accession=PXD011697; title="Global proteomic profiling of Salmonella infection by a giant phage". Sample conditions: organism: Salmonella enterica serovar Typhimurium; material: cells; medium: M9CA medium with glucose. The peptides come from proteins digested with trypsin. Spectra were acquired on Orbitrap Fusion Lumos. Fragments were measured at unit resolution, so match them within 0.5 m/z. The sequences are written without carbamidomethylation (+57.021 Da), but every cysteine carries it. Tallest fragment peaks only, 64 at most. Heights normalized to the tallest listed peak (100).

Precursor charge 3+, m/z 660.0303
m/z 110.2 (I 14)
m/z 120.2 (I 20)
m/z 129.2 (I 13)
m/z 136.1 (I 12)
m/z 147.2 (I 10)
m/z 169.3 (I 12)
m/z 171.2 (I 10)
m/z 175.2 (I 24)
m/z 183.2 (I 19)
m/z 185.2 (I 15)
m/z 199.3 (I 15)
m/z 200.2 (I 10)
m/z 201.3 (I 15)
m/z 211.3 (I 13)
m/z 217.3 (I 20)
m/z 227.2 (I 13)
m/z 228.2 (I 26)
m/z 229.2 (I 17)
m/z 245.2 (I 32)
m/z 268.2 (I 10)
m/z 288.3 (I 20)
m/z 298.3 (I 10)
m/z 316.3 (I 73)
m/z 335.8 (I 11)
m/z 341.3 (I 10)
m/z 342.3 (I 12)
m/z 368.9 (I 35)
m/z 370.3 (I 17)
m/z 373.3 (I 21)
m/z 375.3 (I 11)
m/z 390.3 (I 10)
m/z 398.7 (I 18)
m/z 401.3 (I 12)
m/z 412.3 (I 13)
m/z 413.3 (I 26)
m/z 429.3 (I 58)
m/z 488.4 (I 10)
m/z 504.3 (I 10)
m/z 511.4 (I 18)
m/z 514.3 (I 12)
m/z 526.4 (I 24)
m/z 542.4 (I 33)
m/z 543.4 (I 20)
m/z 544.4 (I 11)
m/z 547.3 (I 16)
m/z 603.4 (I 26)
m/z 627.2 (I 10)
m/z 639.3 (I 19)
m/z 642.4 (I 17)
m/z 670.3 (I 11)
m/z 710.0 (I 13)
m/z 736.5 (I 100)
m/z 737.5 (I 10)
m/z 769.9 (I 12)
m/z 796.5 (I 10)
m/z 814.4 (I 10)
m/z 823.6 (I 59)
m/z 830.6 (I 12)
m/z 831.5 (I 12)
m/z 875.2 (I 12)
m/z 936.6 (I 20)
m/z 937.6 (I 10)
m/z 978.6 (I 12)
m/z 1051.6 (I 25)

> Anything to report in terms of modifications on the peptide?
Yes, as follows: acetylation on the N-terminus.

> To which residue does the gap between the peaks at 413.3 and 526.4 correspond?
For a gap of 113.1, the match is leucine or isoleucine (L/I), with residue mass 113.1.

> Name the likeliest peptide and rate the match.
* [+42.0106]-MAALIQSGLDLSPIITHR	99%

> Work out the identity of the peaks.
imm H (110.2) | y1 (175.2) | a2 (217.3) | b2 (245.2) | b3 (316.3) | y6++ (368.9) | a4 (401.3) | y7++ or b4-NH3 (412.3) | y3 (413.3) | b4 (429.3) | a5 (514.3) | y4 (526.4) | b5 (542.4) | y5 (639.3) | a6 (642.4) | b6 or b13++ (670.3) | y6 (736.5) | y6 iso1 (737.5) | b8-H2O (796.5) | b8 (814.4) | y7 (823.6) | y8 (936.6) | y8 iso1 (937.6) | y9 (1051.6)

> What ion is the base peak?
The m/z 736.5 peak is y6, meaning the last 6 residues (PIITHR), charge 1+.